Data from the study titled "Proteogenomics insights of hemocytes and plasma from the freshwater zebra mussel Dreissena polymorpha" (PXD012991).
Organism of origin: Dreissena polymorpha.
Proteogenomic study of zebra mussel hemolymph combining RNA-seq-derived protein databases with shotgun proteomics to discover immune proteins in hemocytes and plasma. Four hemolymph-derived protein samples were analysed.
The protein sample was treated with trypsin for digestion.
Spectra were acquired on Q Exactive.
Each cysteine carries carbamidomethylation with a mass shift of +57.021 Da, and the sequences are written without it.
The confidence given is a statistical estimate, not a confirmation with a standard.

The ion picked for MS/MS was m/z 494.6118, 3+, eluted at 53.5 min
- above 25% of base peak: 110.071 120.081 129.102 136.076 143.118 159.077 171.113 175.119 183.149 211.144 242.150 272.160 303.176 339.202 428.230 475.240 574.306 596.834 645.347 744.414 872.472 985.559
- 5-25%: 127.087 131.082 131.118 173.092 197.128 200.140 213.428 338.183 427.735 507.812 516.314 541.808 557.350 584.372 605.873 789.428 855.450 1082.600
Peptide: TGLQPLQVAVHYR
How sure: very high
Competing matches: nothing close
Calculated mass: 1480.8150 Da; Precursor mass error: -1.0 ppm; Explained intensity: 72%; Bonds covered: 11 of 12; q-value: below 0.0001; Protein's organism: Dreissena polymorpha; Order not fixed by the main ion series: T1-G2
Peak annotations:
645.347,y5
744.414,y6
872.472,y7
183.149,internal PL-CO
175.119,y1
339.202,internal LQP
475.240,y3
242.150,internal LQ
985.559,y8
143.118,internal GL-CO
272.160,b3
159.077,b2
110.071,immonium H
574.306,y4
171.113,internal GL
428.230,y7-NH3++
136.076,immonium Y
211.144,internal PL
338.183,y2
1082.600,y9
855.450,y7-NH3
541.808,y9++
131.082,a2